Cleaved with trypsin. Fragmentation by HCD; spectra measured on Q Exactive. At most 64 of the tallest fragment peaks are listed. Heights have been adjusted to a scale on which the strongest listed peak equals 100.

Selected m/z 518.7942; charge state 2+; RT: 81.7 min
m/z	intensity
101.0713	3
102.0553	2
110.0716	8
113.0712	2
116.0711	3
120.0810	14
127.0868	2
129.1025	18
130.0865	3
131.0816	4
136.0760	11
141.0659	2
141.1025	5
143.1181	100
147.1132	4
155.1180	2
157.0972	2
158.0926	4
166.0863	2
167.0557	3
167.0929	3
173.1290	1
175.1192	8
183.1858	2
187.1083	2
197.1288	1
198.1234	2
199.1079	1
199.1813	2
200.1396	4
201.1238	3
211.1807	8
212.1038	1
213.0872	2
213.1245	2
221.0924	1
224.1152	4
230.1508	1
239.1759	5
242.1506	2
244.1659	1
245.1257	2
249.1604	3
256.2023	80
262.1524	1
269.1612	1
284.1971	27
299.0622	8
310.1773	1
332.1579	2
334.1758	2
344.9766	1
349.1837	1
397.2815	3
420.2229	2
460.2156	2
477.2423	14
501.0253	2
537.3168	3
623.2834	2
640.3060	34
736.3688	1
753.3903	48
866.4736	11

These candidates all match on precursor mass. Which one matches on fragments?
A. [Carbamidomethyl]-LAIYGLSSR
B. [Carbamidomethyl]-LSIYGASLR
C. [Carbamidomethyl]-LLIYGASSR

Best fit: C
Series b and y, matched ions: 5 for A, 2 for B and 10 for C.

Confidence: 0.85
Peak annotations:
- 136.0760: Y immonium
- 143.1181: a1
- 158.0926: y1-NH3
- 175.1192: y1
- 221.0924: int YG
- 245.1257: y2-NH3
- 256.2023: a2
- 262.1524: y2
- 284.1971: b2
- 332.1579: y3-NH3
- 334.1758: int IYG
- 349.1837: y3
- 397.2815: b3
- 420.2229: y4
- 460.2156: y5-NH3
- 477.2423: y5
- 623.2834: y6-NH3
- 640.3060: y6
- 736.3688: y7-NH3
- 753.3903: y7
- 866.4736: y8